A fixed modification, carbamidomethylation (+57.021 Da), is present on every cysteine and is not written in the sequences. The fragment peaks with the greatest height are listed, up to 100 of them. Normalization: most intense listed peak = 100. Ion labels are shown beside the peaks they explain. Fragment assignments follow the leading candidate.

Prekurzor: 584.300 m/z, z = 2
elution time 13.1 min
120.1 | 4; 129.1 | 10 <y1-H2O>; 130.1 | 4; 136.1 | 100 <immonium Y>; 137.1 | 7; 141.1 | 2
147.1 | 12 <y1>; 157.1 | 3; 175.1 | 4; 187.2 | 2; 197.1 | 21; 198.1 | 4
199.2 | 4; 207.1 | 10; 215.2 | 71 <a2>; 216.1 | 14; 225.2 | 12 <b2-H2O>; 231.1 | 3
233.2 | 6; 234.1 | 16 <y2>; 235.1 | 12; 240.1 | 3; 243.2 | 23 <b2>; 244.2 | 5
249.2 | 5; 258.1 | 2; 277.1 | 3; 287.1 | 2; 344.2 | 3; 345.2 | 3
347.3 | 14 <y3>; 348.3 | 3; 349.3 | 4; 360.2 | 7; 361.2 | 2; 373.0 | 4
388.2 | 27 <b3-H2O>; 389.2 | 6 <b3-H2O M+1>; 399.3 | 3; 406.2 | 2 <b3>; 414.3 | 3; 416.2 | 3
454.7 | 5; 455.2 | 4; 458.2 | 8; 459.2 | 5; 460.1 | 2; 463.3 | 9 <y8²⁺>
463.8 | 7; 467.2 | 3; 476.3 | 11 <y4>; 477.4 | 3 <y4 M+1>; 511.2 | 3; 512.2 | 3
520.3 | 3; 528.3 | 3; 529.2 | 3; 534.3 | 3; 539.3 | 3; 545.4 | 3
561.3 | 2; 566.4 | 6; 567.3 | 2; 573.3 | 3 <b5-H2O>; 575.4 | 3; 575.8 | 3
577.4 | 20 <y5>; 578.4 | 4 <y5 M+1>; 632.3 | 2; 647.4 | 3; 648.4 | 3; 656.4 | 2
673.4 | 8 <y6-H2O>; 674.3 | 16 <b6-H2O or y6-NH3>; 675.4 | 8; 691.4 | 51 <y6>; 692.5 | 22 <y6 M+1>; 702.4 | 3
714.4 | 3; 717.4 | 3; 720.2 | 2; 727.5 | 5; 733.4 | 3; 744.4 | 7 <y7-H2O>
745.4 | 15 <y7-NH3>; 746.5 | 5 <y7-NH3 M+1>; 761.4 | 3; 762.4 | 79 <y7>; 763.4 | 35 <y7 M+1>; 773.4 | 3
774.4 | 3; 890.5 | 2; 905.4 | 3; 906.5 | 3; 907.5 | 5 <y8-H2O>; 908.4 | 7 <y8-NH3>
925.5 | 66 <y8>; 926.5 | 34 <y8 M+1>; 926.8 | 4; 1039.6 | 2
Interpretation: ELYANTELSK
Assignment confidence: firm, 99%
Modifications: none; Calculated monoisotopic mass: 1166.5819 Da; Bonds covered: 8 of 9; Organism: Nitrosopumilus maritimus

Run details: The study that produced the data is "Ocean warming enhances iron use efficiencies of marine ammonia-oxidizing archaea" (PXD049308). Origin (species): Nitrosopumilus maritimus SCM1. Experimental condition: strain: SCM1; material: whole cells; medium: trace metal clean medium with 1 mM ammonia. Proteins were subjected to digestion with trypsin. The spectra were recorded on Orbitrap Fusion. Expect fragment mass errors of up to 0.5 m/z.